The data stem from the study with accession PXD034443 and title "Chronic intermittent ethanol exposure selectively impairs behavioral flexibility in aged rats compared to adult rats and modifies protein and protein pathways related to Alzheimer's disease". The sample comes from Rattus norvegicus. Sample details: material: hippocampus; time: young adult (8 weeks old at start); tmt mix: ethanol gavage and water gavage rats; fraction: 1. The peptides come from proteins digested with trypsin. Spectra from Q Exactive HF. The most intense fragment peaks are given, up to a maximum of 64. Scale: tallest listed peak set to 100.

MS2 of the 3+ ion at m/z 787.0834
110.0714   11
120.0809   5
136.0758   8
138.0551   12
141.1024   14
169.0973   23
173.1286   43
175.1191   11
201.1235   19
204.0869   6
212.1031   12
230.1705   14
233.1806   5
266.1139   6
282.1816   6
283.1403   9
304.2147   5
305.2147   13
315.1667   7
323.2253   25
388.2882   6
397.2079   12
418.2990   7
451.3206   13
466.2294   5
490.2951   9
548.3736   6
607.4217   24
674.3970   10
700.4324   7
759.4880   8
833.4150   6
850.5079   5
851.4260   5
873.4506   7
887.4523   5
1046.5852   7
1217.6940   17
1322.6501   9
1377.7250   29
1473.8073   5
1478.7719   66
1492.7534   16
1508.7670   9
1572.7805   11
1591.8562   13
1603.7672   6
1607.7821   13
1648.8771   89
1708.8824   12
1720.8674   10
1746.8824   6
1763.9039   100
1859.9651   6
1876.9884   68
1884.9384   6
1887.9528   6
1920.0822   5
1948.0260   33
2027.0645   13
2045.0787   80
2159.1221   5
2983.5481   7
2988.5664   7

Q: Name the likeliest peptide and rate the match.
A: {"SLNPALDGLTC[Carbamidomethyl]GLTSHDK[TMTpro]R": "99%"}

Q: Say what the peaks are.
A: imm(H) = 110.0714, internal-PA-28 = 141.1024, internal-PA = 169.0973, a2 = 173.1286, y1 = 175.1191, b2 = 201.1235, internal-NP = 212.1031, internal-PAL = 282.1816, internal-NPA = 283.1403, y2^2 = 304.2147, intact tag = 305.2147, b3 = 315.1667, internal-PALD = 397.2079, b5-17 = 466.2294, y2 = 607.4217, y13-18^2 = 873.4506, y8 = 1217.6940, y9 = 1377.7250, y10 = 1478.7719, y11 = 1591.8562, y12 = 1648.8771, y13-17 = 1746.8824, y13 = 1763.9039, y14-17 = 1859.9651, y14 = 1876.9884, y15 = 1948.0260, y16-18 = 2027.0645, y16 = 2045.0787, y17 = 2159.1221

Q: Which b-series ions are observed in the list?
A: b2 and b3.

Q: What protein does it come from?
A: WD repeat domain 47 (Wdr47, G3V9M3), residues 319 to 337.

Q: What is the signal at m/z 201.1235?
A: Peak m/z 201.1235 -> b2: the first 2 residues (SL), charge 1+.

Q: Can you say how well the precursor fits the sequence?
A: The mass error is -0.1 ppm, as the calculated m/z is 787.0835.